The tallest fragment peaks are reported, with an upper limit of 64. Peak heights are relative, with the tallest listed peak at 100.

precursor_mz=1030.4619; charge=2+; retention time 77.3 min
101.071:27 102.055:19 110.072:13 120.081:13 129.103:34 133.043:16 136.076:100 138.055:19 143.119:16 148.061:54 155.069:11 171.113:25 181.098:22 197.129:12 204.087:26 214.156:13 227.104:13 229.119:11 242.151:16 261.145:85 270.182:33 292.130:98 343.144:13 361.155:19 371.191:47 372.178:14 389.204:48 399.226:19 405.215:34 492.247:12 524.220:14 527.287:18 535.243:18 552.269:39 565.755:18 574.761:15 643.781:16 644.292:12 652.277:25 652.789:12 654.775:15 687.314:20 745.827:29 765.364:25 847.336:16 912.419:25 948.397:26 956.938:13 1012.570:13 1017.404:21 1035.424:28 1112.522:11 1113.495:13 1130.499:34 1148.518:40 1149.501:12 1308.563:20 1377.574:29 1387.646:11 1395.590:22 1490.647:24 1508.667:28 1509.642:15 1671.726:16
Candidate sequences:
#1 GIVEQC[Carbamidomethyl]C[Carbamidomethyl]TSIC[Carbamidomethyl]SLYQLE, probability 99%
PTMs: carbamidomethylation on C6, carbamidomethylation on C7 and carbamidomethylation on C11; Chemical formula: C85H138N22O31S3; Theoretical neutral mass: 2058.9060 Da; Explained intensity: 74%; Backbone bonds with an ion: 15 of 16; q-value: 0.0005; Observed mass: 2058.909 Da; Residues the ladder does not order: G1-I2
Matched peaks: 148.061 = y1 | 261.145 = y2 | 389.204 = y3 | 552.269 = y4 | 912.419 = y7 | 1112.522 = y9 | 171.113 = b2 | 270.182 = b3 | 399.226 = b4 | 527.287 = b5 | 687.314 = b6 | 847.336 = b7 | 948.397 = b8 | 1035.424 = b9 | 1148.518 = b10 | 1308.563 = b11 | 1395.590 = b12 | 1508.667 = b13 | 1671.726 = b14 | 371.191 = y3-H2O | 372.178 = y3-NH3 | 535.243 = y4-NH3 | 1017.404 = b9-H2O | 1130.499 = b10-H2O | 1377.574 = b12-H2O | 1490.647 = b13-H2O | 143.119 = a2 | 214.156 = internal-QL-CO | 229.119 = internal-VE | 242.151 = internal-QL | 292.130 = internal-YQ | 343.144 = internal-SIC[Carbamidomethyl]-H2O | 361.155 = internal-SIC[Carbamidomethyl] | 405.215 = internal-LYQ | 492.247 = internal-SLYQ | 524.220 = internal-C[Carbamidomethyl]SLY | 101.071 = imm Q | 102.055 = imm E | 133.043 = imm C(cam) | 136.076 = imm Y

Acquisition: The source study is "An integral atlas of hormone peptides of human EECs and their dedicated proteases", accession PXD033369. The sample derives from Homo sapiens. Recorded for this sample: genotype: wild type. These are peptides measured without any protease digest. Measurements were performed with Orbitrap Exploris 480 as the instrument.